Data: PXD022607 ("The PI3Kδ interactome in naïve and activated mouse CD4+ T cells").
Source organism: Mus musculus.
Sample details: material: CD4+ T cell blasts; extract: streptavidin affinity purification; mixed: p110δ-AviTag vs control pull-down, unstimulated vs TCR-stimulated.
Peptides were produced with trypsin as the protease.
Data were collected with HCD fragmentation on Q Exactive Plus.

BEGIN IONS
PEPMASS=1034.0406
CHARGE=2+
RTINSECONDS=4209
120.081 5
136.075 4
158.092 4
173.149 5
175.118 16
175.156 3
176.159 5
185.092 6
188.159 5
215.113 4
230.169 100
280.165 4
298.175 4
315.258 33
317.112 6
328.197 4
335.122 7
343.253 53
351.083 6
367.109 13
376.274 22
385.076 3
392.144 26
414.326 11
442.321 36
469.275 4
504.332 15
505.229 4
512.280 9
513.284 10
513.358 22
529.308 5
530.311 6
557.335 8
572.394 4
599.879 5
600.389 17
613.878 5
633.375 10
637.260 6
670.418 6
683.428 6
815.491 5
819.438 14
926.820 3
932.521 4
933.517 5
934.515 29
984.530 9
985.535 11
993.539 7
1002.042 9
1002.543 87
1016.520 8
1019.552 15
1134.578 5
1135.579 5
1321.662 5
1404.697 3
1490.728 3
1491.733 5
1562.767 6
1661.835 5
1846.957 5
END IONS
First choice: (+229.16)-IVASM(+15.99)WDSLGEEQK(+229.16)
Confidence: 99%
Formula: C85[13C]8H149N19[15N]2O29S | Monoisotopic mass: 2066.0760 Da | Mass error: -4.5 ppm | Intensity explained: 51% | Bonds covered: 11 of 13 | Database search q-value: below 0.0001 | Measured neutral mass: 2066.067 Da
Fragment assignments:
376.274  y1
504.332  y2
633.375  y3
819.438  y5
932.521  y6
1019.552  y7
1134.578  y8
343.253  b1
442.321  b2
513.358  b3
600.389  b4
1490.728  y11-CH4SO
683.428  b5-CH4SO
984.530  b7-CH4SO
315.258  a1
414.326  a2
572.394  a4
1002.042  p-CH4SO(2+)
230.169  whole tag
1135.579  y8 iso1
1491.733  y11-CH4SO iso1